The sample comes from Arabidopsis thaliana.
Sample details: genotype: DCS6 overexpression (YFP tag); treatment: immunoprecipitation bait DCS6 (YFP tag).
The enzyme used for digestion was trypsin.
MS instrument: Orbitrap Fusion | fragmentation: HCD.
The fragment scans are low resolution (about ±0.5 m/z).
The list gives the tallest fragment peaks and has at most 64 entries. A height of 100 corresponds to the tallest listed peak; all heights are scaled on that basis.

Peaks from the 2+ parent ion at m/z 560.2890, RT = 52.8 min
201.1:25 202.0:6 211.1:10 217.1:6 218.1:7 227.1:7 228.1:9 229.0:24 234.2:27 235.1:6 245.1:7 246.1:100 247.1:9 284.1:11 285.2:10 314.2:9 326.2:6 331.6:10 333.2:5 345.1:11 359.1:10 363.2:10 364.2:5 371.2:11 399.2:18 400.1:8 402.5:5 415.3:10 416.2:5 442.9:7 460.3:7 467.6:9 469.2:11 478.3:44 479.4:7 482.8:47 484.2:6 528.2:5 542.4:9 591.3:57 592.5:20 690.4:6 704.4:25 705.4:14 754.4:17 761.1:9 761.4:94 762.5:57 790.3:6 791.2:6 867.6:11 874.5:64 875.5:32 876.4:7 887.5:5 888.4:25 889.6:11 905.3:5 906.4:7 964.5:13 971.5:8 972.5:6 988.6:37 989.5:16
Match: MNLGLIDESK
ID confidence: secure
Formula: C47H82N12O17S
Share of listed intensity explained: 65%
Backbone bonds with an ion: 8 of 9
Peptide ends: one end was not made by the enzyme
Order not fixed by the main ion series: S9-K10
Peaks accounted for: 217.1 = y2-NH3 | 218.1 = a2 | 228.1 = b2-H2O | 229.0 = b2-NH3 | 234.2 = y2 | 246.1 = b2 | 345.1 = y3-H2O | 359.1 = b3 | 363.2 = y3 | 399.2 = b4-NH3 | 416.2 = b4 | 460.3 = y4-H2O | 478.3 = y4 | 479.4 = y4 13C | 591.3 = y5 | 592.5 = y5 13C | 704.4 = y6 | 705.4 = y6 13C | 761.4 = y7 | 762.5 = y7 13C | 874.5 = y8 | 875.5 = y8 13C | 971.5 = y9-NH3 | 972.5 = y9-NH3 13C | 988.6 = y9 | 989.5 = y9 13C